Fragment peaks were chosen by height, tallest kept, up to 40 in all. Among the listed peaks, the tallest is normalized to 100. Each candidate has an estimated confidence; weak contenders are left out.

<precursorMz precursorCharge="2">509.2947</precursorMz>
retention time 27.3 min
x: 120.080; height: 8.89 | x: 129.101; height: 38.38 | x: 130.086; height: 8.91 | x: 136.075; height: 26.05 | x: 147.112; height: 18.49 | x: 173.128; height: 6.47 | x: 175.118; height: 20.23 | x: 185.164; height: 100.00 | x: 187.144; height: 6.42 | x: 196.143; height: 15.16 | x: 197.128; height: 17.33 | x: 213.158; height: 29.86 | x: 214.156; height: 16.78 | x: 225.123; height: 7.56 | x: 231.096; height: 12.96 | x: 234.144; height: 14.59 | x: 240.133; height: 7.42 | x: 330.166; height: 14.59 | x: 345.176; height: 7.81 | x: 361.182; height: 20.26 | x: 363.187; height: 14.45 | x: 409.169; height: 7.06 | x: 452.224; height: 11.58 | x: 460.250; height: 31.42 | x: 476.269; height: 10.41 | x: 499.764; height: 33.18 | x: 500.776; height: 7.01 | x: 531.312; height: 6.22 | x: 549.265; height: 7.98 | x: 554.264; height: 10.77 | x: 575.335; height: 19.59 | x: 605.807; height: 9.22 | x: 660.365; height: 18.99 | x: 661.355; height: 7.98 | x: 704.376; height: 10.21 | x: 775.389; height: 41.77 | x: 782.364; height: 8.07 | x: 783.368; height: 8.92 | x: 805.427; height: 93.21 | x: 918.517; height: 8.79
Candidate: VITEVIESK (prob. 99%)
PTMs: none | Molecular formula: C45H80N10O16 | Precursor mass error: -0.5 ppm | Bond coverage: 8 of 8 | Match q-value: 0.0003 | Protein match: WW domain-containing protein tag-325 (tag-325, P46941) | Organism: Caenorhabditis elegans | Observed mass: 1016.575 Da | Stretches of unproven order: none
Peak labels: 147.11 y1; 234.14 y2; 363.19 y3; 476.27 y4; 575.34 y5; 704.38 y6; 805.43 y7; 918.52 y8; 213.16 b2; 129.10 y1-H2O; 130.09 y1-NH3; 345.18 y3-H2O; 185.16 a2; 500.78 prec-NH3 2+; 231.10 int. TE; 330.17 int. TEV

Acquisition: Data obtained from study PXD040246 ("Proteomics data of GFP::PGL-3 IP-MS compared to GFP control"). The analysed material came from Caenorhabditis elegans. The sample: material: embryos; treatment: heat stress (26 °C); extract: GFP-Trap immunoprecipitation. Digest: trypsin. The instrument was Orbitrap Exploris 480, and the fragmentation method was HCD.